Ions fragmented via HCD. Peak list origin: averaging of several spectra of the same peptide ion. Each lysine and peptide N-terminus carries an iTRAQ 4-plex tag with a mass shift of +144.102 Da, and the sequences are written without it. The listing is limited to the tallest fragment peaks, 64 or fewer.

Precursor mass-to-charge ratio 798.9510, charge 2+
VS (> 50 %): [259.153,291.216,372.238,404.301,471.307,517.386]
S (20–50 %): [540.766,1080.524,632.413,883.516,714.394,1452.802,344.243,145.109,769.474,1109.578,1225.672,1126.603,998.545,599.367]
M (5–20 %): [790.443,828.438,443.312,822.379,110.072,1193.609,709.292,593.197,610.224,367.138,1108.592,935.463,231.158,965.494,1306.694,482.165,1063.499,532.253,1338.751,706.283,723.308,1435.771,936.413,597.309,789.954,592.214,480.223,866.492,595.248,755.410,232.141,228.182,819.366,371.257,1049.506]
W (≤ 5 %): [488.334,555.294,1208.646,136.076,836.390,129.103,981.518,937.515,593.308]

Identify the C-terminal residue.
K (lysine).

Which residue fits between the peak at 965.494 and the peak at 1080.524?
Subtraction gives 115.030, which matches the residue mass of aspartate (D) (115.027).

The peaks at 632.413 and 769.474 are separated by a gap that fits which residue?
The gap is 137.061, which matches histidine (H), residue mass 137.059.

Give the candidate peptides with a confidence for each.
#1 NIVQDNHDIIK	99%

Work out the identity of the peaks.
b1 259.153
y1 291.216
b2 372.238
y2 404.301
b3 471.307
y3 517.386
b8 2+ 540.766
b8 1080.524
y4 632.413
y6 883.516
b5 714.394
a2 344.243
intact tag 145.109
y5 769.474
y8-NH3 1109.578
y9 1225.672
y8 1126.603
y7 998.545
b4 599.367
parent-NH3 2+ 790.443
b6 828.438
a3 443.312
imm H 110.072
b9 1193.609
internal-DNH 367.138
y8-H2O 1108.592
a1 231.158
b7 965.494
b10 1306.694
internal-DNHD 482.165
b8-NH3 1063.499
b8-NH3 2+ 532.253
y10 1338.751
b9 2+ 597.309
parent-H2O 2+ 789.954
internal-NHDI 480.223
y6-NH3 866.492
y8-NH3 2+ 555.294
y9-NH3 1208.646
y7-NH3 981.518
a7 937.515

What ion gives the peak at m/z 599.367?
The peak at m/z 599.367 belongs to b4, i.e. the first 4 residues (NIVQ), charge 1+.

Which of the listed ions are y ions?
y1, y2, y3, y4, y5, y6, y7, y8, y9 and y10.

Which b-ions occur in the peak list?
b1, b2, b3, b4, b5, b6, b7, b8, b9 and b10.